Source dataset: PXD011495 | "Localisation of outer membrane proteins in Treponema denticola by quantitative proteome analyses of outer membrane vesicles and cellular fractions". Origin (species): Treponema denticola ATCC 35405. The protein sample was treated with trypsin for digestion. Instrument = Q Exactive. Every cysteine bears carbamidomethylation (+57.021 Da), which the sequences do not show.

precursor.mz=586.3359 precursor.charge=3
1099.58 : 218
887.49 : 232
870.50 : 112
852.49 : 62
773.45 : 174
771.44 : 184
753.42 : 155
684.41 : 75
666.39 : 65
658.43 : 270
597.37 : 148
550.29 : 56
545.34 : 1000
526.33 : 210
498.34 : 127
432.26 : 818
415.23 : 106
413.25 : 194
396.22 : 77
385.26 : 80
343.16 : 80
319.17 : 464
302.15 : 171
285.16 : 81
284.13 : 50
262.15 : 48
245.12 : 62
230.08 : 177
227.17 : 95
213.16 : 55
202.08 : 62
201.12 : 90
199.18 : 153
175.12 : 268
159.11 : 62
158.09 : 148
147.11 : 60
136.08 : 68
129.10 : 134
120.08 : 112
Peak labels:
ion	m/z
y5	545.34
y4	432.26
y3	319.17
y6	658.43
y1	175.12
y8	887.49
b11	1099.58
b5	526.33
b4	413.25
b8	771.44
internal-ND	230.08
y7	773.45
y3-17	302.15
b8-18	753.42
internal-II-28	199.18
y1-17	158.09
b6	597.37
a5	498.34
b9	870.50
y4-17	415.23
internal-II	227.17
internal-GNI	285.16
a4	385.26
internal-NDI	343.16
b4-17	396.22
b7	684.41
b7-18	666.39
internal-ND-28	202.08
b9-18	852.49
y2-17	245.12
b11^2+	550.29
y2	262.15
Ranking: {"KGNIIASSVNDIIIGSR": 0.99}
Calculated monoisotopic mass: 1755.9843 Da | Backbone bonds with an ion: 13 of 16 | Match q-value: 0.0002 | Source protein: Conserved domain protein (TDE_2369, Q73K53)